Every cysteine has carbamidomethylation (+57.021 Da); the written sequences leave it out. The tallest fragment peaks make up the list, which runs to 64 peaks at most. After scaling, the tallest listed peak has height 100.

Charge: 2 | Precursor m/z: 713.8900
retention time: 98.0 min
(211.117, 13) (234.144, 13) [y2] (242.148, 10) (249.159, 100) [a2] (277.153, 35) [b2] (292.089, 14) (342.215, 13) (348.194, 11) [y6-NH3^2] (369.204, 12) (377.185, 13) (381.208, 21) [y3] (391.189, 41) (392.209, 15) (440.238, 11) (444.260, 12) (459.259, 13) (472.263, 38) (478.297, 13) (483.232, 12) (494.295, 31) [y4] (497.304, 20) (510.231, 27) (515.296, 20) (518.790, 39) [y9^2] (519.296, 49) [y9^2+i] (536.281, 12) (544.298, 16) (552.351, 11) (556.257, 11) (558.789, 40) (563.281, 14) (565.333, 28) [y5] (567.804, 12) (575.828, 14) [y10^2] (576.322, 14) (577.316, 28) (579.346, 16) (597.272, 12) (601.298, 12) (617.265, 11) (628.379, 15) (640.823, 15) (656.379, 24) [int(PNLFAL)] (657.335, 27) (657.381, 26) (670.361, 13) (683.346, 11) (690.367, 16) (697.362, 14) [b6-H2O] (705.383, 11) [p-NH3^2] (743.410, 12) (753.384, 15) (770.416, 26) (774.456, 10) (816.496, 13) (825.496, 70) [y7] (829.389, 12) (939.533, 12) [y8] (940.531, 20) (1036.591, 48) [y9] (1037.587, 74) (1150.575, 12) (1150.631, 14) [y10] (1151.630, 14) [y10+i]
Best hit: YLNPNLFALFSK
Conf.: very high, 99%
Modifications: none
Molecular formula: C70H103N15O17
Theoretical neutral mass: 1425.7656 Da
Cleavages seen: 8 of 11
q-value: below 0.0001
Source protein: ER membrane protein complex subunit 1 (emc1, O13981)
Order taken from the database: Y1-L2, L6-F7, S11-K12

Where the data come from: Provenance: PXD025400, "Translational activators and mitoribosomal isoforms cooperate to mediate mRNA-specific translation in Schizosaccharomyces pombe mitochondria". The sample was sourced from Schizosaccharomyces pombe 927. The sample: material: mitochondria; extract: anti-cMyc immunoprecipitate. Enzyme used for proteolysis: trypsin. These spectra were measured on timsTOF Pro.